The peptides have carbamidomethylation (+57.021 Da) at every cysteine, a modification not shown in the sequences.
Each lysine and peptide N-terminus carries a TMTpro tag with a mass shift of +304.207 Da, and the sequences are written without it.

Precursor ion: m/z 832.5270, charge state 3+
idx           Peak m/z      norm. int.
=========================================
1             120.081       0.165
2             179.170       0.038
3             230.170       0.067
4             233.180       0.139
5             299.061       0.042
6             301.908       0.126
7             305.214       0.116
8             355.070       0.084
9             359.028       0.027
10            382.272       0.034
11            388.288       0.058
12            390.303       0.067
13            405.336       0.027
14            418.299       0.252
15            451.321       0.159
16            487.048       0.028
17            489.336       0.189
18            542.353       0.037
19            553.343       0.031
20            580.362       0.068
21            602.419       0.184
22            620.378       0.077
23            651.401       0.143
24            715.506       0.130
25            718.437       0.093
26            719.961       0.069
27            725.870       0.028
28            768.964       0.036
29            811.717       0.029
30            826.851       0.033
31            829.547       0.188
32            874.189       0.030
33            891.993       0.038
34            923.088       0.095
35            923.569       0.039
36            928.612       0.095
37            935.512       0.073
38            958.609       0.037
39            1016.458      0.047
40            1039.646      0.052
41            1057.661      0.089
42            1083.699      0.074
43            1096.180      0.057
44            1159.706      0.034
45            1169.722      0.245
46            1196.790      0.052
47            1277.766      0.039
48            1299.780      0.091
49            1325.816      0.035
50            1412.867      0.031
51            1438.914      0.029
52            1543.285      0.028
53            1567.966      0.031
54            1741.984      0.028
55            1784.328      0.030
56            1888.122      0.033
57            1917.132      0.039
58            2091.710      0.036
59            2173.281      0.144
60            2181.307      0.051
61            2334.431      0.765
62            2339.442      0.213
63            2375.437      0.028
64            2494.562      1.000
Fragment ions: y1 at 451.321, y2 at 580.362, y3 at 651.401, y4 at 1083.699, y4 2+ at 542.353, y5 at 1196.790, y6 at 1325.816, y7 at 1438.914, y7 2+ at 719.961, y8 at 1567.966, y13 2+ at 1039.646, b1 at 418.299, b2 at 489.336, b3 at 602.419, b4 at 715.506, b5 at 829.547, b6 at 928.612, b7 at 1057.661, b9 at 1299.780, b10 at 1412.867, b11 2+ at 923.088, b12 2+ at 958.609, a1 at 390.303, prec-NH3 3+ at 826.851, whole tag at 305.214
Interpretation: IALLNVELELKAEK
Chance of being right: 0.99
Matched intensity: 36%
Backbone bonds with an ion: 13 of 13
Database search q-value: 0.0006

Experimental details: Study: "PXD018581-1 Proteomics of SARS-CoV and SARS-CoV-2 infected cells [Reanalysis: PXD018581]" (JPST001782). Experimental condition: organism: Homo sapiens; strain: H1299; material: cells. Proteins were digested with trypsin. Analysis was carried out on Q Exactive HF-X.